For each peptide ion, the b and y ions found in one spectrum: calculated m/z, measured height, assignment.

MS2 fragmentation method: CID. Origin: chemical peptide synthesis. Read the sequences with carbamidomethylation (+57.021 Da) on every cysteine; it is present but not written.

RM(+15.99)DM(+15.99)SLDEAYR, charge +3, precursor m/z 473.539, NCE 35
175.119; 30 = y1
269.635; 20 = y4(2+)
283.607; 80 = b4(2+)
327.123; 180 = b5(2+)
338.182; 120 = y2
383.690; 549 = y6(2+)
409.219; 200 = y3
419.171; 20 = b3
427.206; 30 = y7(2+)
441.178; 260 = b7(2+)
505.700; 130 = b8(2+)
538.262; 200 = y4
541.218; 130 = b9(2+)
566.206; 30 = b4
622.750; 30 = b10(2+)
631.755; 10 = y10(2+)
653.289; 999 = y5
766.373; 90 = y6
881.349; 20 = b7

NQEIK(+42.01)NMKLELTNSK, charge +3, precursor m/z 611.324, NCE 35
243.109; 90 = b2
372.151; 50 = b3
449.235; 20 = y4
450.716; 10 = b7(2+)
466.774; 20 = y8(2+)
485.235; 30 = b4
532.294; 30 = y9(2+)
562.320; 40 = y5
571.305; 30 = b9(2+)
589.316; 100 = y10(2+)
635.827; 10 = b10(2+)
655.341; 20 = b5
674.369; 190 = y11(2+)
691.362; 50 = y6
692.369; 20 = b11(2+)
730.911; 360 = y12(2+)
795.432; 999 = y13(2+)
804.446; 50 = y7
843.430; 10 = b14(2+)
859.461; 10 = y14(2+)
900.424; 20 = b7

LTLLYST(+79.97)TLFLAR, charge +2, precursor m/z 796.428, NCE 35
246.156; 200 = y2
328.223; 70 = b3
359.240; 390 = y3
360.724; 10 = y6(2+)
441.307; 150 = b4
451.231; 40 = y7(2+)
494.747; 40 = y8(2+)
506.309; 999 = y4
576.278; 40 = y9(2+)
604.370; 200 = b5
619.393; 370 = y5
632.820; 300 = y10(2+)
689.363; 380 = y11(2+)
691.403; 150 = b6
720.440; 300 = y6
739.886; 939 = y12(2+)
872.417; 170 = b7
901.454; 150 = y7
973.464; 70 = b8
988.486; 559 = y8
1086.548; 70 = b9
1151.550; 500 = y9
1233.617; 70 = b10
1264.634; 60 = y10
1346.701; 140 = b11
1377.718; 40 = y11
1417.738; 220 = b12